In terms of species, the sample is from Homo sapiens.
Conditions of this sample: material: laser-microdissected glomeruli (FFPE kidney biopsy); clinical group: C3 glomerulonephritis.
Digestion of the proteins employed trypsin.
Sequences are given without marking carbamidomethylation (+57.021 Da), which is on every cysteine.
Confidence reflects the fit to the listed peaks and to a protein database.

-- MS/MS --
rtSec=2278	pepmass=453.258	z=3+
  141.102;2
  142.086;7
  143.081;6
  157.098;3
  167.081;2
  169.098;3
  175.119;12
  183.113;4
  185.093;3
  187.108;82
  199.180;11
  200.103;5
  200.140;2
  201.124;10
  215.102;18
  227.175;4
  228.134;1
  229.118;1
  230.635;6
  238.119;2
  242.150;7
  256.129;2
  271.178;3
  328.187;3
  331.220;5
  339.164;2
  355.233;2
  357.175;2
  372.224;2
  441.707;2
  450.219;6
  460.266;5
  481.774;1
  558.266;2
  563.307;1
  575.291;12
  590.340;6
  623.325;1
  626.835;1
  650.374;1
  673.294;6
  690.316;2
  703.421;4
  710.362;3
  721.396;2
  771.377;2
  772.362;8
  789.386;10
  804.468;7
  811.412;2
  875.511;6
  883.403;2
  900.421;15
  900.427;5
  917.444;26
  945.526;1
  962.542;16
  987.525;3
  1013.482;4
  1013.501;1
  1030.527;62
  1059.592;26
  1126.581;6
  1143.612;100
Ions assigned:
590.340: y4
703.421: y5
804.468: y6
875.511: y7
962.542: y8
481.774: y8 2+
1059.592: y9
143.081: b2
200.103: b3
945.526: y8-NH3
Sequence: AAGVPSATITWRK
Conf.: 90%
PTMs: none | Formula: C61H100N18O17 | Intensity explained: 14% | Bond coverage: 8 of 12 | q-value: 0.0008 | From protein: Basement membrane-specific heparan sulfate proteoglycan core protein (HSPG2, P98160) | Location: 1979-1991 | Taxon: Homo sapiens | Order not shown by the fragments: T10-K13
Probable second peptide in the scan: DVLLQVDDERR (3+), giving y1 175.119, b2 215.102, b3 328.187, y2 331.220, y4 575.291, y5 690.316, y6 789.386, y7 917.444, y8 1030.527, y9 1143.612